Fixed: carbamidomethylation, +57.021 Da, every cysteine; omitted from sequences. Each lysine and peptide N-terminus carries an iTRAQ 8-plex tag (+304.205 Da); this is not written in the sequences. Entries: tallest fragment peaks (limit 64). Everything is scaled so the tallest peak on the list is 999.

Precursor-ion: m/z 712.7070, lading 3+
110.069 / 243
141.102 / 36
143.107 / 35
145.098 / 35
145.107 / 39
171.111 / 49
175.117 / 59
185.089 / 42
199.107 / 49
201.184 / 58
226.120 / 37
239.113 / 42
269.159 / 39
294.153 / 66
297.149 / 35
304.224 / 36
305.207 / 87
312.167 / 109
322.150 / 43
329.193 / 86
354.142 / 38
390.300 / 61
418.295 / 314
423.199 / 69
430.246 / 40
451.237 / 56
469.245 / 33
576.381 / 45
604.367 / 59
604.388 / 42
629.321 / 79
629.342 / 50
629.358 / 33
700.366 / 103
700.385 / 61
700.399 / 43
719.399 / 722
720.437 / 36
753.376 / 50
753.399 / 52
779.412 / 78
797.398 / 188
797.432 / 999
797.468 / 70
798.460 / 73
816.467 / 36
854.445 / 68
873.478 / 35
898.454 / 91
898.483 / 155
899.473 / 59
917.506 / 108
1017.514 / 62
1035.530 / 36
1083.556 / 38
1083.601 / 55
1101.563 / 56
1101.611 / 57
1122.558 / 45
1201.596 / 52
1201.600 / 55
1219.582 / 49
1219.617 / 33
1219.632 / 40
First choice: IWDPTPSHTPAGAATPGR [high, 99%]
Modifications: only the fixed ones
Formula: C88[13C]7H146N27[15N]O28
Theoretical neutral mass: 2135.1067 Da
Mass error: -3.5 ppm
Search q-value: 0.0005
From protein: Splicing factor 3b subunit 1 (SF3B1, A0ABI7YAB4)
Fragment assignments: 110.07 [imm H]; 175.12 [y1]; 199.11 [int. PT]; 226.12 [int. PAG]; 239.11 [int. HT]; 312.17 [y3-NH3]; 322.15 [int. PSH]; 329.19 [y3]; 390.30 [a1]; 418.30 [b1]; 423.20 [int. TPSH]; 430.25 [y4]; 576.38 [a2]; 604.37 [b2]; 629.34 [y7]; 700.37 [y8]; 719.40 [b3]; 779.41 [y9-H2O]; 797.43 [y9]; 798.46 [b4-H2O]; 816.47 [b4]; 898.48 [y10]; 917.51 [b5]; 1017.51 [y11-H2O]; 1035.53 [y11]; 1122.56 [y12]; 1201.60 [y13-H2O]; 1219.62 [y13]

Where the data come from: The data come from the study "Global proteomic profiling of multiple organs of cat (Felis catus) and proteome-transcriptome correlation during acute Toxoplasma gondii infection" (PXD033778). Sample species: Felis catus. The sample: time: 7 days post-infection. For digestion, trypsin was used. The instrument in this experiment was TripleTOF 5600.